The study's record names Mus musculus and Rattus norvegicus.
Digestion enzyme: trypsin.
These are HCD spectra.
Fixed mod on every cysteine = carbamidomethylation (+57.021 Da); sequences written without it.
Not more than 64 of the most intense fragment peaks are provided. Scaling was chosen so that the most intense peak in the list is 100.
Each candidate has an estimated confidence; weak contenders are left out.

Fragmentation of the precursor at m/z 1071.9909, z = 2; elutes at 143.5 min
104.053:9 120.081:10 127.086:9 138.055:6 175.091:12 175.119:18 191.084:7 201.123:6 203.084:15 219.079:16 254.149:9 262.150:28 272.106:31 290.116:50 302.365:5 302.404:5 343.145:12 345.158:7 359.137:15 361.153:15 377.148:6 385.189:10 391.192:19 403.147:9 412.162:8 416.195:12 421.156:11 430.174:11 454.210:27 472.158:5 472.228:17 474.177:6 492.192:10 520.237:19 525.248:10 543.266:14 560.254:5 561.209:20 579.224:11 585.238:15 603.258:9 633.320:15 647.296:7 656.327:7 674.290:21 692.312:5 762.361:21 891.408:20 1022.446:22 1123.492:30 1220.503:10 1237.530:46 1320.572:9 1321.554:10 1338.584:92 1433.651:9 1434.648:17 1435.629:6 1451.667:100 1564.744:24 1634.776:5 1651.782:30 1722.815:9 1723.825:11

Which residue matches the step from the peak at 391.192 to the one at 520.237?
The residue mass of glutamate (E) is 129.043, which matches the gap of 129.045.

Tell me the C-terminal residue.
Arginine, R.

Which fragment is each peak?
ion	m/z
y1	175.119
y2	262.150
y3	391.192
y4	520.237
y5	633.320
y6	762.361
y7	891.408
y8	1022.446
y9	1123.492
y10	1237.530
y11	1338.584
y12	1451.667
y13	1564.744
y14	1651.782
y15	1722.815
b2	203.084
b3	290.116
b4	421.156
b5	492.192
b6	579.224
b7	692.312
y10-NH3	1220.503
y11-H2O	1320.572
y11-NH3	1321.554
y12-H2O	1433.651
y12-NH3	1434.648
b3-H2O	272.106
b4-H2O	403.147
b5-H2O	474.177
b6-H2O	561.209
b7-H2O	674.290
a2	175.091
internal-MS-CO	191.084
internal-SI	201.123
internal-MS	219.079
internal-SMAS	377.148
imm. M	104.053
y12-NH3 M+1	1435.629
y15 M+1	1723.825

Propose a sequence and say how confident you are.
AMSMASILTNTMEELEESR
Certainty: 0.99
Not ruled out: none in contention

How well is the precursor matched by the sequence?
Theoretical m/z 1071.9894; mass error +1.4 ppm.

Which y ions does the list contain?
y1, y2, y3, y4, y5, y6, y7, y8, y9, y10, y11, y12, y13, y14 and y15.

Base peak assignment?
m/z 1451.667 is due to y12, that is, the last 12 residues (LTNTMEELEESR), charge 1+.